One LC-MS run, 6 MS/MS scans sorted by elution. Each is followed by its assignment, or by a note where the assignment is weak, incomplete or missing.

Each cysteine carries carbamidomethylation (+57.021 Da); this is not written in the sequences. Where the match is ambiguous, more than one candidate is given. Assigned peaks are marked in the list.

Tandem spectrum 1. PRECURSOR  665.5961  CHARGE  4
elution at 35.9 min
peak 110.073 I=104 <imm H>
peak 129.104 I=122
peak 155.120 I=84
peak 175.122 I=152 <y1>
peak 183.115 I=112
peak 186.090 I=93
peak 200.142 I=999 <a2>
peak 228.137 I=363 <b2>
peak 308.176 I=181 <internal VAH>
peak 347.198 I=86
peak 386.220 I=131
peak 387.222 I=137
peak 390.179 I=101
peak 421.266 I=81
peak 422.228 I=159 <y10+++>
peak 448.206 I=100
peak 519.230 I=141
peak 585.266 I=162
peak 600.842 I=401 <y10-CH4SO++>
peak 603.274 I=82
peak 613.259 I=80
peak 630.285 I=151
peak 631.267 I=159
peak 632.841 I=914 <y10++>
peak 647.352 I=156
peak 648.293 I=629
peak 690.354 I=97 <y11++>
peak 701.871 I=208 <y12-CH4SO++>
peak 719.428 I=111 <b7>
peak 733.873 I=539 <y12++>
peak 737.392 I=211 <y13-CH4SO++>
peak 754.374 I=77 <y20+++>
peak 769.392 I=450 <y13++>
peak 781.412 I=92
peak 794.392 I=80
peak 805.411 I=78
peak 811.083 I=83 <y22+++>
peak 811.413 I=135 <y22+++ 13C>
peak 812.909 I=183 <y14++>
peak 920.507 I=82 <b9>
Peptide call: NIVAHLASNNSASDPM(ox)LENRPVHR as its M+1 isotope 75% or NIVAHLASNNSASDPMLENRPVH(ox)R as its M+1 isotope 5%
These differ only in where the modification sits.
Observed mass: 2658.355 Da (M+1 peak)

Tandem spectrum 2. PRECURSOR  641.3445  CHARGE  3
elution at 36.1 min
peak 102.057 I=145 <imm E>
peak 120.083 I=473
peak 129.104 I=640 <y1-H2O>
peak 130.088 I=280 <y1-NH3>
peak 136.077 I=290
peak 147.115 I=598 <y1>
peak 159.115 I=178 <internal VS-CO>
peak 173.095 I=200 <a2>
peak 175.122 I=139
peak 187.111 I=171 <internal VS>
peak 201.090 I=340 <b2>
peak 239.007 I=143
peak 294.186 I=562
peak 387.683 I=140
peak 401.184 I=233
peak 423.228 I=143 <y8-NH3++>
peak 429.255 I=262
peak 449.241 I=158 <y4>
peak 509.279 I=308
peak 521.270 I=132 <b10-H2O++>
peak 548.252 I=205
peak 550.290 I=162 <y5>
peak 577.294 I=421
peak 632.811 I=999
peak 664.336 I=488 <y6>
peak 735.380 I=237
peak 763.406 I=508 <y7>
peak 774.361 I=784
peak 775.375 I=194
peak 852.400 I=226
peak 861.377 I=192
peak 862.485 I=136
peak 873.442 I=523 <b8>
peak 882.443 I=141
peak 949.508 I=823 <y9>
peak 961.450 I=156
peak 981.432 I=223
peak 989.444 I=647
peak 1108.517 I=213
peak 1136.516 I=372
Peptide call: AETKTENVVSVVNTSTNK as its M+1 isotope 99%
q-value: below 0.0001 | Observed mass: 1921.012 Da (M+1 peak) | Residues the ladder does not order: A1-E2, T3-V8, S10-V11, S15-N17

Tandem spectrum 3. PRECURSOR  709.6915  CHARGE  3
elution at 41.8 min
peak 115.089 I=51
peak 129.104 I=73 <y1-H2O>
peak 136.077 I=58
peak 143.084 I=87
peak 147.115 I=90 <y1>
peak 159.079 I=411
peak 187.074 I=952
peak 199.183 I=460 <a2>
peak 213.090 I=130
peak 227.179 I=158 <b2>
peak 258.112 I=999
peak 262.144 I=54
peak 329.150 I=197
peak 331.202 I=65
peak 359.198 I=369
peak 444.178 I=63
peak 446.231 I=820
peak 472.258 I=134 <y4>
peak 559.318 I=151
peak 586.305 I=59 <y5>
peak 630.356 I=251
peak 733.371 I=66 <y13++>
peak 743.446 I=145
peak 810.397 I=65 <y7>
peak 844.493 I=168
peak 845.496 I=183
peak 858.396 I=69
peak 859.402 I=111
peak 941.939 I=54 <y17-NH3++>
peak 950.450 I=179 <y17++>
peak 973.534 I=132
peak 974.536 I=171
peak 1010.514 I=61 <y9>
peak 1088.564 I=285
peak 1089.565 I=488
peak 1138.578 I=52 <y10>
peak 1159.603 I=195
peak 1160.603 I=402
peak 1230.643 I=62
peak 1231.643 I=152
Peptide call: LLSDTMNNVQSLSHNPNNK as its M+1 isotope 90%
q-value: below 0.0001 | Observed mass: 2126.053 Da (M+1 peak) | Residues the ladder does not order: S3-M6, N7-V9, S11-L12, S13-H14, P16-N18

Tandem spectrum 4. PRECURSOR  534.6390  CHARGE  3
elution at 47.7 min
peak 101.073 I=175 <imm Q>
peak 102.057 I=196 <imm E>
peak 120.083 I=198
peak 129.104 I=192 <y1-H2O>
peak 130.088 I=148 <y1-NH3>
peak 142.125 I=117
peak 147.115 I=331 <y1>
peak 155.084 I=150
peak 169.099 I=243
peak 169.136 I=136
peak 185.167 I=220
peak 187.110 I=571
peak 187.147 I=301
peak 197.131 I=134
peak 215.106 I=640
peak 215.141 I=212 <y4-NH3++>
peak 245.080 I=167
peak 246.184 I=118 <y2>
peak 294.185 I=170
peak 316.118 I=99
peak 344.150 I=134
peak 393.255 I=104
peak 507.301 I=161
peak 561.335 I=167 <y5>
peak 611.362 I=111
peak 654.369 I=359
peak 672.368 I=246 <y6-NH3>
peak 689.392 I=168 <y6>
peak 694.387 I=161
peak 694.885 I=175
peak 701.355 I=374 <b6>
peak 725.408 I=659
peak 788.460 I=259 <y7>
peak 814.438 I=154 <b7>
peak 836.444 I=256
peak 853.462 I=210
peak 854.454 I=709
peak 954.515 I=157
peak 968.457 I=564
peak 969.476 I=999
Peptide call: KDTLNEIVQN(deam)LSVK 85%
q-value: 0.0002 | Observed mass: 1600.895 Da | Residues the ladder does not order: K1-E6, N10-S12

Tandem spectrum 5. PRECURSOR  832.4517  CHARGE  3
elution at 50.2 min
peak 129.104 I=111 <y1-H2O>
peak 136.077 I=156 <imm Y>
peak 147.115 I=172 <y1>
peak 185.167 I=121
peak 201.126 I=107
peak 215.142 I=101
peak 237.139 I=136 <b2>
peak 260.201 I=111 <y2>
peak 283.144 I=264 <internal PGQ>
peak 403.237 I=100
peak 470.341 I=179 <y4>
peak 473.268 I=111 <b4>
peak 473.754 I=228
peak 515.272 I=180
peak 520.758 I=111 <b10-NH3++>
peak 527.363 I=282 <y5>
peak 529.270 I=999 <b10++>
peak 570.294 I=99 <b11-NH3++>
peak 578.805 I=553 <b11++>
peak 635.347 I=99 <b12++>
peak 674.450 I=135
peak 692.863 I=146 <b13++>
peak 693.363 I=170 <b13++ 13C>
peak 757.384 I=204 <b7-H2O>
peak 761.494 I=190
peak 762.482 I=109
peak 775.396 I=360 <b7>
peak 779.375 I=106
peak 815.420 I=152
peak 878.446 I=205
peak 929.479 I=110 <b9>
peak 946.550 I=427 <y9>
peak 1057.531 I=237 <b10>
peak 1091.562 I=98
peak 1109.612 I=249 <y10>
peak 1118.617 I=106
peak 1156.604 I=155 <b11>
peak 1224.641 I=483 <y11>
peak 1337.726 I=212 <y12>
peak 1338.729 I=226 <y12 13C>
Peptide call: VHVHSNTPGQVIDYGQSFGPLLK as its M+2 isotope 99%
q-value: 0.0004 | Observed mass: 2494.333 Da (M+2 peak) | Residues the ladder does not order: V1-H2, V3-H4, S5-T7, P8-G9, G15-F18, P20-L21

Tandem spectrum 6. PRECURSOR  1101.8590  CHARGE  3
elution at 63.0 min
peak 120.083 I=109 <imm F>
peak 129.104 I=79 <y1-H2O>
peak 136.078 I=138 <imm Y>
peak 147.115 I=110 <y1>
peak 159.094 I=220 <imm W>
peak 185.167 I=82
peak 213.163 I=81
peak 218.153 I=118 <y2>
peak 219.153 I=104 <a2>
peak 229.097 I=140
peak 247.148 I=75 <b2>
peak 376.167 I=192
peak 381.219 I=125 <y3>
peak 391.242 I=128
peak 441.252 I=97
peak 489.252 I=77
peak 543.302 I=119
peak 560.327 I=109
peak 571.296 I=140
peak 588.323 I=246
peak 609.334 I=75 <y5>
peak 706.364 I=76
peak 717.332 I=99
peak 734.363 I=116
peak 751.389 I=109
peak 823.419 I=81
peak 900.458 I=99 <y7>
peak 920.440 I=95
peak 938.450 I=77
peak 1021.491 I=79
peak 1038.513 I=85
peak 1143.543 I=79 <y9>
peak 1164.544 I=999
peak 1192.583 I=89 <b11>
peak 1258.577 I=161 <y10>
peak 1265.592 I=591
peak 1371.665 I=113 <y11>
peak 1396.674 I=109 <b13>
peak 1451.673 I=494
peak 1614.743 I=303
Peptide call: VFTYSSAGHEIGFWYNALDNEYQDLYAK as its M+2 isotope 80% or VFTYSSAGHEIGFWYN(deam)ALDNEYQDLYAK as its M+1 isotope 5%
Deamidation and a 13C precursor both add about 1 Da.
Observed mass: 3302.555 Da (M+2 peak)

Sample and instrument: Sample details: material: bacterial cells; medium: meat simulation medium; time: exponential growth phase. Peptides were generated by digestion with trypsin. Mass spectrometer: Q Exactive HF-X. Fragmentation method: HCD.